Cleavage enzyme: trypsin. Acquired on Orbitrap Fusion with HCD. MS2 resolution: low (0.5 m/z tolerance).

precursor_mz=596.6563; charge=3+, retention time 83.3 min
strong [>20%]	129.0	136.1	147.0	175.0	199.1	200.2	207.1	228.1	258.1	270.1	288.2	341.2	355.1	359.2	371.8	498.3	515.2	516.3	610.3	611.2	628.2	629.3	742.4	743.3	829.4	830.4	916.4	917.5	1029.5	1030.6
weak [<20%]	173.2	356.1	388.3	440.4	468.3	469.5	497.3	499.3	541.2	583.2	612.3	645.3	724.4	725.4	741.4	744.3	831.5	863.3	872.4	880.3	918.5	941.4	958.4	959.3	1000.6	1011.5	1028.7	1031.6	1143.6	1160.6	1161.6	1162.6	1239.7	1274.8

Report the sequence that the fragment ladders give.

The precursor's neutral mass is 1786.947 Da, given m/z 596.6563 and charge 3+.

y ladder as read from the C-terminus, with water plus a proton (19.018) as the base:
y(n) 388.3: +369.3 = a gap of unknown composition
y(n) 516.3: +128.0 = K/Q
y(n) 645.3: +129.0 = E
y(n) 742.4: +97.1 = P
y(n) 829.4: +87.0 = S
y(n) 916.4: +87.0 = S
y(n) 1029.5: +113.1 = L/I
y(n) 1160.6: +131.1 = M
From the last y ion up to MH+: 627.4 = a gap of unknown composition

The b ladder begins at 1.007 (a proton) and is read from the N-terminus:
b2 175.0: +174.0 = possibly A + C, or S + S (order not shown)
b3 288.2: +113.2 = L/I
b(n) 628.2: +340.0 = a gap of unknown composition
b(n) 872.4: +244.2 = possibly D + E, or F + P, or L/I + M, or M(+15.99) + P (order not shown)
b(n) 1143.6: +271.2 = possibly D + R (order not shown)

These steps get as far as [174.0]L[340.0]MLSSPE(K/Q)[369.3], leaving the gaps open. Any L could be I.

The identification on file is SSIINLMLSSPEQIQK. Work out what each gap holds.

SS accounts for the 174.0 gap (calc. 174.064).
INL accounts for the 340.0 gap (calc. 340.211).
IQK accounts for the 369.3 gap (calc. 369.238).
Whole peptide: calculated 1786.950 Da, measured 1786.947.

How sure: very strong, 99%
Matched peaks: y3 (388.3), y4 (516.3), y5 (645.3), y6 (742.4), y6++ (371.8), y7 (829.4), y8 (916.4), y9 (1029.5), y10 (1160.6), b2 (175.0), b3 (288.2), b6 (628.2), b8 (872.4), b11 (1143.6), y1-H2O (129.0), y6-H2O (724.4), y9-H2O (1011.5), b3-H2O (270.1), b5-H2O (497.3), b6-H2O (610.3), b6-NH3 (611.2), b7-H2O (741.4), b9-H2O (941.4), y1 or a2 (147.0), y2-NH3 or b5++ (258.1), y4-H2O or b5-NH3 (498.3), b5 or y9++ (515.2), y8 isotope (917.5)